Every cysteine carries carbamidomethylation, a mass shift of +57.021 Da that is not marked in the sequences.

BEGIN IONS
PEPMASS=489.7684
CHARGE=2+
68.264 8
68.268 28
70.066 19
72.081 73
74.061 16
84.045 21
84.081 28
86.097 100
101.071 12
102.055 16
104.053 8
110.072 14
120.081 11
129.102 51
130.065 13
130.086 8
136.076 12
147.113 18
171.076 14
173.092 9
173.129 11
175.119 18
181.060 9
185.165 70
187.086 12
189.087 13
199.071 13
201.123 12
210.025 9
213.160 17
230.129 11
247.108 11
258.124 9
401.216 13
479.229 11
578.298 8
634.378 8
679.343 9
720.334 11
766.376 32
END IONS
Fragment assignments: y1 at 147.113, y4 at 479.229, y5 at 578.298, y6 at 679.343, y7 at 766.376, b2 at 213.160, y1-H2O at 129.102, y1-NH3 at 130.086, y2-NH3 at 201.123, a2 at 185.165, ST-H2O internal at 171.076, ST internal at 189.087, immonium V at 72.081, immonium T at 74.061, immonium K-NH3 at 84.081, immonium L/I at 86.097
Assignment: VLSTVTCAK
Match probability: 99%
Calculated monoisotopic mass: 977.5216 Da | Explained intensity: 61% | Bonds covered: 5 of 8 | Measured neutral mass: 977.522 Da | Stretches of unproven order: V1-L2, T6-A8

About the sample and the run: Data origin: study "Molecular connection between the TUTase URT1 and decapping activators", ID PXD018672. The analysed material came from Arabidopsis thaliana. Enzyme: trypsin.